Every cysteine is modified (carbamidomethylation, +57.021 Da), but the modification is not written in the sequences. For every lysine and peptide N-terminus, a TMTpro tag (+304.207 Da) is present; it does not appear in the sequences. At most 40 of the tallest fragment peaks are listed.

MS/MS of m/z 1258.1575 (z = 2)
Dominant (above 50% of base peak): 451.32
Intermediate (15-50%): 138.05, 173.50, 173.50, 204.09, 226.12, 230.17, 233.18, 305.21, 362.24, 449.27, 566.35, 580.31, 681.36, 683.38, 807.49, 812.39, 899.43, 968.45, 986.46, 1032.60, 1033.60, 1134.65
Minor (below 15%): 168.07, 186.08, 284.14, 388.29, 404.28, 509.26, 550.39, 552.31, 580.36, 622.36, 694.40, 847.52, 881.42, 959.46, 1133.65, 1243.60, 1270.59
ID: GSMTMSSPWITPQLQDK
Confidence in the match: confident, 99%
Elemental formula: C98[13C]14H181N23[15N]4O33S2; Monoisotopic mass: 2514.3108 Da; Precursor mass error: -4.1 ppm; Explained intensity: 63%; Bonds covered: 13 of 16; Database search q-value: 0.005; From protein: Monofunctional C1-tetrahydrofolate synthase, mitochondrial (Mthfd1l, B2GUZ3); Position in protein: 243-259; Species: Rattus norvegicus; Neutral mass: 2514.300 Da; Order taken from the database: P8-I10, P12-Q13
Peak identities:
226.12 int(PQ)
284.14 int(PW)
305.21 whole tag
362.24 b1
449.27 b2
451.32 y1
552.31 a3
566.35 y2
580.31 b3
681.36 b4
694.40 y3
807.49 y4
812.39 b5
881.42 b6-18
899.43 b6
968.45 b7-18
986.46 b7
1032.60 y6
1033.60 y6 M+1
1133.65 y7

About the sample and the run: Species: Rattus norvegicus. Experimental condition: material: whole brain. Cleavage enzyme: trypsin. MS2 spectra: HCD, acquired on Orbitrap Fusion.